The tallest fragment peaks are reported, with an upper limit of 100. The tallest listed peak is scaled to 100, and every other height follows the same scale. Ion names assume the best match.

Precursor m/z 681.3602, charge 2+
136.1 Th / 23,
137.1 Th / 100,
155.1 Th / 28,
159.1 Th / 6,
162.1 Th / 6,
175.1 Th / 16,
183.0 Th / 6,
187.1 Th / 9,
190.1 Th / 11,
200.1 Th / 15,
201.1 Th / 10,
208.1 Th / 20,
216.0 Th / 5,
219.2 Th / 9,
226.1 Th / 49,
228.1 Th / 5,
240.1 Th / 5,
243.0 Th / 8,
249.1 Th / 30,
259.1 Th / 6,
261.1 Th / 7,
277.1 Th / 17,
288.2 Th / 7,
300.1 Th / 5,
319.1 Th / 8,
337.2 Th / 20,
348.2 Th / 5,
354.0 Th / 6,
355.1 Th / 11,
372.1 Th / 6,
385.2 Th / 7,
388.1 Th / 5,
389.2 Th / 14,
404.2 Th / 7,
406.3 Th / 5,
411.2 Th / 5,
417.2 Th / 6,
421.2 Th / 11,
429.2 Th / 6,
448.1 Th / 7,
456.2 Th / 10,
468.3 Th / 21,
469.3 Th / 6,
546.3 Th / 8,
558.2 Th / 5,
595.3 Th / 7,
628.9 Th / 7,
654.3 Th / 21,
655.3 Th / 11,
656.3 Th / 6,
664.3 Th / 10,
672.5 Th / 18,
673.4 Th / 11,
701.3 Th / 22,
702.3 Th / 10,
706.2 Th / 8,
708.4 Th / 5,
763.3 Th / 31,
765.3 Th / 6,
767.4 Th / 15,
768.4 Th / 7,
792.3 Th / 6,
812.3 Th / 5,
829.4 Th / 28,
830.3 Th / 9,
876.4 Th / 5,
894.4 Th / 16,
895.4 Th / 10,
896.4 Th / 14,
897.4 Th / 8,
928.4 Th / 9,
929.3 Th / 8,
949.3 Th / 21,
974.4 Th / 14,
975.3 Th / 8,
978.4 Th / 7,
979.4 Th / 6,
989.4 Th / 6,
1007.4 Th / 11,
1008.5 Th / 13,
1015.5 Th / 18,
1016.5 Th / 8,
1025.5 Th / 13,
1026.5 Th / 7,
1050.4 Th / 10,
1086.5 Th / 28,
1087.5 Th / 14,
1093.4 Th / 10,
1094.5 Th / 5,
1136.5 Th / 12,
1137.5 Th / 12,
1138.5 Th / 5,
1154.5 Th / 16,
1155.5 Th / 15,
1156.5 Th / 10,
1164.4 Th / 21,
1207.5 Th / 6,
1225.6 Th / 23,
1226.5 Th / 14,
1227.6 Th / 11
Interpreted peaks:
y1 +K[Label:13C(6)15N(2)] 155.1
y2 +A 226.1
y3 +E 355.1
y4 +L 468.3
y6 +GE 654.3
y7 +L 767.4
y8 +E 896.4
y9 +E 1025.5
y10 +E 1154.5
y11 +A 1225.6
b2 +K[Label:13C(6)15N(2)]A 208.1
b3 +E 337.2
b5 +EE 595.3
b6 +L 708.4
b7 +G 765.3
b8 +E 894.4
b9 +L 1007.4
b10 +E 1136.5
y1-H2O 137.1
y9-NH3 1008.5
b2-H2O 190.1
b3-H2O 319.1
b8-H2O 876.4
b9-H2O 989.4
precursor-H2O++ 672.5
y4 13C 469.3
y6 13C 655.3
y7 13C 768.4
b8 13C 895.4
y8 13C 897.4
y9 13C 1026.5
y11 13C 1226.5
Matches: {"K[Label:13C(6)15N(2)]AEEELGELEAK[Label:13C(6)15N(2)]": "99%"}
Theoretical neutral mass: 1360.7057 Da
Share of listed intensity explained: 43%
Species: Homo sapiens
Neutral mass: 1360.706 Da

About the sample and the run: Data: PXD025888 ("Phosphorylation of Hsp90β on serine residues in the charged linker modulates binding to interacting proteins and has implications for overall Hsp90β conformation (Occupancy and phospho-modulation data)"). The sample derives from Homo sapiens. The instrument in this experiment was Orbitrap Fusion. Fragment masses are of low resolution, good to about 0.5 m/z.